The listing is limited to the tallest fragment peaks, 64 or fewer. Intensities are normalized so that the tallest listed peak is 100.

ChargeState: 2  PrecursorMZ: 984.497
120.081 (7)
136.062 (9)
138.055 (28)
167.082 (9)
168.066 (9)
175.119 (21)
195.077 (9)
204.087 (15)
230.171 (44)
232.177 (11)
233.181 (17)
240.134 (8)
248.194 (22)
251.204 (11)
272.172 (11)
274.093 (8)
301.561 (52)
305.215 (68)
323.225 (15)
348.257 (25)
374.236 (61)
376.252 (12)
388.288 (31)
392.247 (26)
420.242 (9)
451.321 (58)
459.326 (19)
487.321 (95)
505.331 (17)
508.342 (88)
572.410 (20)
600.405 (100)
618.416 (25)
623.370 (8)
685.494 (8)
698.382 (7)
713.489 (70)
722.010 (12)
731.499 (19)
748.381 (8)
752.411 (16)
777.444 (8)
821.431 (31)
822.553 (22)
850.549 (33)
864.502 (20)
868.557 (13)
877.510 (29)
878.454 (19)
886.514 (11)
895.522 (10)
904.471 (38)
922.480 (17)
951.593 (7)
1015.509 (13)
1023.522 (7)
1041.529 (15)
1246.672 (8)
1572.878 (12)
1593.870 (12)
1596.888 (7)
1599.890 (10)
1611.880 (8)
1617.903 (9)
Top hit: [TMTpro]-SIIIHT[Phospho]S[Phospho]EDGK[TMTpro]
Estimated confidence: 60%
Could also be: [TMTpro]-S[Phospho]IIIHTS[Phospho]EDGK[TMTpro], probability 40%
Protein: Cannabinoid receptor 1 (Cnr1, P47746) | Location: 317-327 | Taxon: Mus musculus
Peaks accounted for, assuming the first:
120.081 (7) [?]
136.062 (9) [?]
138.055 (28) [?]
167.082 (9) [?]
168.066 (9) [?]
175.119 (21) [?]
195.077 (9) [?]
204.087 (15) [?]
230.171 (44) [?]
232.177 (11) [?]
233.181 (17) [?]
240.134 (8) [?]
248.194 (22) [?]
251.204 (11) [?]
272.172 (11) [?]
274.093 (8) [?]
301.561 (52) [?]
305.215 (68) [tag ion]
323.225 (15) [?]
348.257 (25) [?]
374.236 (61) [?]
376.252 (12) [?]
388.288 (31) [?]
392.247 (26) [b1]
420.242 (9) [?]
451.321 (58) [y1]
459.326 (19) [?]
487.321 (95) [b2-H2O]
505.331 (17) [b2]
508.342 (88) [y2]
572.410 (20) [?]
600.405 (100) [b3-H2O]
618.416 (25) [b3]
623.370 (8) [y3]
685.494 (8) [?]
698.382 (7) [?]
713.489 (70) [b4-H2O]
722.010 (12) [?]
731.499 (19) [b4]
748.381 (8) [?]
752.411 (16) [y4]
777.444 (8) [?]
821.431 (31) [y5-H3PO4]
822.553 (22) [?]
850.549 (33) [b5-H2O]
864.502 (20) [?]
868.557 (13) [b5]
877.510 (29) [?]
878.454 (19) [?]
886.514 (11) [?]
895.522 (10) [?]
904.471 (38) [?]
922.480 (17) [?]
951.593 (7) [b6-H3PO4]
1015.509 (13) [?]
1023.522 (7) [?]
1041.529 (15) [?]
1246.672 (8) [?]
1572.878 (12) [?]
1593.870 (12) [?]
1596.888 (7) [?]
1599.890 (10) [?]
1611.880 (8) [?]
1617.903 (9) [?]

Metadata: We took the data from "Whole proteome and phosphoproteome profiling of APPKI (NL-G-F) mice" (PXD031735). This one is from Mus musculus. Conditions of this sample: material: brain. For digestion, trypsin was used. Acquired on Q Exactive HF with HCD.